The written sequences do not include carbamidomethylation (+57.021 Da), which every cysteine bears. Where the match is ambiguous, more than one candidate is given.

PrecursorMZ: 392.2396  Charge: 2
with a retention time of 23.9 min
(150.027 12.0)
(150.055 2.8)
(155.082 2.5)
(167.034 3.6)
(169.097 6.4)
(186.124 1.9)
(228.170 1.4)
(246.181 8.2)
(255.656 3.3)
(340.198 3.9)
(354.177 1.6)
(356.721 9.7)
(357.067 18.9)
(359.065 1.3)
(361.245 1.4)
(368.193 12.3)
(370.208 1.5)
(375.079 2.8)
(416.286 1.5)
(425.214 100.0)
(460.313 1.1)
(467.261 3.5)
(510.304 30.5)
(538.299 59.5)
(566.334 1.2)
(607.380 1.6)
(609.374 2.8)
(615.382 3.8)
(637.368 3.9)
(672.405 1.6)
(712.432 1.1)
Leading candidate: APQQLVK, 0.90
Calculated mass: 782.4650 Da
Bonds covered: 5 of 6
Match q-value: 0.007
Measured neutral mass: 782.465 Da
Interpreted peaks:
(150.027 12.0) [none]
(150.055 2.8) [none]
(155.082 2.5) [none]
(167.034 3.6) [none]
(169.097 6.4) [b2]
(186.124 1.9) [none]
(228.170 1.4) [y2-H2O]
(246.181 8.2) [y2]
(255.656 3.3) [none]
(340.198 3.9) [none]
(354.177 1.6) [int. PQQ]
(356.721 9.7) [y6++]
(357.067 18.9) [none]
(359.065 1.3) [none]
(361.245 1.4) [none]
(368.193 12.3) [none]
(370.208 1.5) [int. QQL]
(375.079 2.8) [none]
(416.286 1.5) [none]
(425.214 100.0) [b4]
(460.313 1.1) [none]
(467.261 3.5) [int. PQQL]
(510.304 30.5) [a5]
(538.299 59.5) [b5]
(566.334 1.2) [int. PQQLV]
(607.380 1.6) [none]
(609.374 2.8) [a6]
(615.382 3.8) [y5]
(637.368 3.9) [b6]
(672.405 1.6) [none]
(712.432 1.1) [y6]

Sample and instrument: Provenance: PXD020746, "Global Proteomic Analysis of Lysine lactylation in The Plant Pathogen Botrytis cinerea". Conditions of this sample: organism: Botrytis cinerea; strain: B05.10; material: mycelium; genotype: wild type; medium: YEPD; extract: anti-lactyllysine enriched tryptic peptides. Enzyme: trypsin. The fragmentation method was HCD, and the measurements were made on Q Exactive HF.